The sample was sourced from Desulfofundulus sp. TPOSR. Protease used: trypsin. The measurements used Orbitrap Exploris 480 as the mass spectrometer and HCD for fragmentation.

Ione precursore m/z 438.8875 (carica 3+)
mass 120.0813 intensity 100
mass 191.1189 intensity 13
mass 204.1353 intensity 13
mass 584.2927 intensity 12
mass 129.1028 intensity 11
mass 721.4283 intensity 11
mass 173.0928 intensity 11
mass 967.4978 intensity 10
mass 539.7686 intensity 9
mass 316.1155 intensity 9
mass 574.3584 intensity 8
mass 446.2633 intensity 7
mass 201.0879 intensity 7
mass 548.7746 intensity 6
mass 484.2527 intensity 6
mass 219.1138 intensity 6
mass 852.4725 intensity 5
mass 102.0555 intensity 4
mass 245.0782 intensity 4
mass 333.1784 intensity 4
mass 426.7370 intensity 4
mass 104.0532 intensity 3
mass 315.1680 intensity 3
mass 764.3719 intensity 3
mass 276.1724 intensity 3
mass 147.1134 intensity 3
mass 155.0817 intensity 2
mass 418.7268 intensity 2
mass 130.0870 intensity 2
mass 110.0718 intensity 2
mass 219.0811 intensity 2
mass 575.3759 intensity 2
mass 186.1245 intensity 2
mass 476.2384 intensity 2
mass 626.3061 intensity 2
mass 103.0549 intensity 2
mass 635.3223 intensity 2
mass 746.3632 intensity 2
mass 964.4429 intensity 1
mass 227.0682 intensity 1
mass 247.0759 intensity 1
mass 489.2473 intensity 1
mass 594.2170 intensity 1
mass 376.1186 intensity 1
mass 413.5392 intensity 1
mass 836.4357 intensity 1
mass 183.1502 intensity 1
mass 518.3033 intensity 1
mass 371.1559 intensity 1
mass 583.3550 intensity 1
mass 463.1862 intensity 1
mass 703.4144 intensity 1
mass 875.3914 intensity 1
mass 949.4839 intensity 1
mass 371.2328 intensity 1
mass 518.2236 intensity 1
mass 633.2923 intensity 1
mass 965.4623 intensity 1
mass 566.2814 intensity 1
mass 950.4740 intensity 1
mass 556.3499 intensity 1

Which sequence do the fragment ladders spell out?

The 3+ precursor ion, m/z 438.8875, has neutral mass 1313.641 Da.

y ions, from the C-terminus, starting at water plus a proton (19.018):
y1 147.1134: +128.0956 = K
y2 204.1353: +57.0219 = G
y3 333.1784: +129.0431 = E
y4 446.2633: +113.0849 = L/I
y5 574.3584: +128.0951 = K
y6 721.4283: +147.0699 = F
y7 852.4725: +131.0442 = M
y8 967.4978: +115.0253 = D
Remaining mass between the last y ion and MH+: 347.15 = a gap, not read here

From the N-terminus, the b series, with one proton (1.007) as its origin:
b2 219.1138: +218.1065 = perhaps A + F (order unknown)
b4 463.1862: +244.0724 = perhaps D + E, or M(+15.99) + P (order unknown)

The complement of y 967.4978 lies 129.04 from b 219.1138: E

That gives [gap 218.1065]EDMFKLEGK; these steps do not settle the rest. Read L as L or I.

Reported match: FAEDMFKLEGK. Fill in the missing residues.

218.1065 Da is FA, whose residues add up to 218.106.
Its calculated mass is 1313.633 Da, and the precursor gives 1313.641.

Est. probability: 0.99
Assignments: 102.0555 (imm. E) | 104.0532 (imm. M) | 120.0813 (imm. F) | 129.1028 (y1-18) | 130.0870 (y1-17) | 147.1134 (y1) | 173.0928 (AE-28 internal) | 186.1245 (y2-18) | 191.1189 (a2) | 201.0879 (AE internal) | 204.1353 (y2) | 219.0811 (DM-28 internal) | 219.1138 (b2) | 227.0682 (ED-18 internal) | 245.0782 (ED internal) | 247.0759 (DM internal) | 276.1724 (FK internal) | 315.1680 (y3-18) | 316.1155 (AED internal) | 333.1784 (y3) | 371.2328 (KLE internal) | 376.1186 (EDM internal) | 426.7370 (y7^2+) | 446.2633 (y4) | 463.1862 (b4) | 484.2527 (y8^2+) | 518.3033 (FKLE internal) | 539.7686 (y9-18^2+) | 548.7746 (y9^2+) | 556.3499 (y5-18) | 574.3584 (y5) | 584.2927 (y10^2+) | 703.4144 (y6-18) | 721.4283 (y6) | 852.4725 (y7) | 949.4839 (y8-18) | 950.4740 (y8-17) | 967.4978 (y8)